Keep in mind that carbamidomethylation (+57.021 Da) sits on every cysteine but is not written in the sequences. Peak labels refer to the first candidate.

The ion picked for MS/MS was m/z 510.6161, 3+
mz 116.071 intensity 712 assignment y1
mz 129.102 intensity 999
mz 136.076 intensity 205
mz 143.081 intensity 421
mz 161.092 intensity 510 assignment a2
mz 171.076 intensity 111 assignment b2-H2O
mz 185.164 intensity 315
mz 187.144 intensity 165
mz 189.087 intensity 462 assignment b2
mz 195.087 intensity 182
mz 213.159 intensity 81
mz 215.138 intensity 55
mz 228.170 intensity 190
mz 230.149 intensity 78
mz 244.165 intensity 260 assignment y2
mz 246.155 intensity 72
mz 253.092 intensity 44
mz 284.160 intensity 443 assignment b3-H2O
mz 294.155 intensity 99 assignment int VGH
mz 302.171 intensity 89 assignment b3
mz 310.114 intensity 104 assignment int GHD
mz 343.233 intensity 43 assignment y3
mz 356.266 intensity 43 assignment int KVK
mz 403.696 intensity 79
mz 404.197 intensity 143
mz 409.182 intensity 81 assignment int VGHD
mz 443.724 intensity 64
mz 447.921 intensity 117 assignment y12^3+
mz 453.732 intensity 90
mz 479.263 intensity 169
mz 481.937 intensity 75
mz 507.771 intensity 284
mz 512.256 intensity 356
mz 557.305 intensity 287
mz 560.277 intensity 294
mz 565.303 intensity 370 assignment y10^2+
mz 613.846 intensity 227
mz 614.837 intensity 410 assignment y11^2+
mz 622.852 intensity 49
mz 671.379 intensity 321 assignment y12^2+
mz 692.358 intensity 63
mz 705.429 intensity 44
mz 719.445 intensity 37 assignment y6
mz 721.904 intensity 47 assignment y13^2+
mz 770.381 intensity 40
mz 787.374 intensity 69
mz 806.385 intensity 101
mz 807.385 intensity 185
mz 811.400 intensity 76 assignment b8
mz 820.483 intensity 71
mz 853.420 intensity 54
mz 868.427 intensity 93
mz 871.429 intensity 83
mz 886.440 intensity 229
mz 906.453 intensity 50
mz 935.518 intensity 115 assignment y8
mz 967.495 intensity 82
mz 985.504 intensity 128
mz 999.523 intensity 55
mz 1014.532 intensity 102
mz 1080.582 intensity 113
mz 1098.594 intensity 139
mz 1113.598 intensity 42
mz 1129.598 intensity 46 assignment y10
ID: STLVGHDTFTKVKP (secure, 99%)
Modified residues: none | Mass error: +1.0 ppm | Share of listed intensity explained: 40% | Cleavages seen: 9 of 13 | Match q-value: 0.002 | Precursor neutral mass: 1528.826 Da | Specificity: one end was not made by the enzyme

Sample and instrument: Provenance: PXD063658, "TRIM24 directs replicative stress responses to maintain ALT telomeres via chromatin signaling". The sample material stems from Homo sapiens. The sample: material: cells; extract: streptavidin pull-down of biotinylated proteins. Proteins were cut into peptides with trypsin. Instrument: Orbitrap Fusion Lumos; fragmentation: HCD.